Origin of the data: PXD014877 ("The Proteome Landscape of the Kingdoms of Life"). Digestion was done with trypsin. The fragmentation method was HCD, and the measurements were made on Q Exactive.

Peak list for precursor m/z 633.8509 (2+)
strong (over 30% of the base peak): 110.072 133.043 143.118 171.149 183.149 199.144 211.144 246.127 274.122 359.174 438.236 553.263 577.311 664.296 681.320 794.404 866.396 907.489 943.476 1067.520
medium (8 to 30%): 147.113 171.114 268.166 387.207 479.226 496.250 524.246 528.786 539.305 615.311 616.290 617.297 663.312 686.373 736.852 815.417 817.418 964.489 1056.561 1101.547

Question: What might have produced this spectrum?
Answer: LPIQEFHLNR [99%]

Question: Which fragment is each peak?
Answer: 577.311 -> y9^2+ | 943.476 -> y7 | 183.149 -> a2 | 110.072 -> imm H | 211.144 -> b2 | 815.417 -> y6 | 1056.561 -> y8 | 686.373 -> y5 | 539.305 -> y4 | 528.786 -> y8^2+ | 615.311 -> int. PIQEF
Another precursor seems to contribute: GISGDWANHFTVAQNER/3 at m/z 634.63, with 171.114 -> b2 | 617.297 -> y5 | 817.418 -> y7 | 964.489 -> y8 | 1101.547 -> y9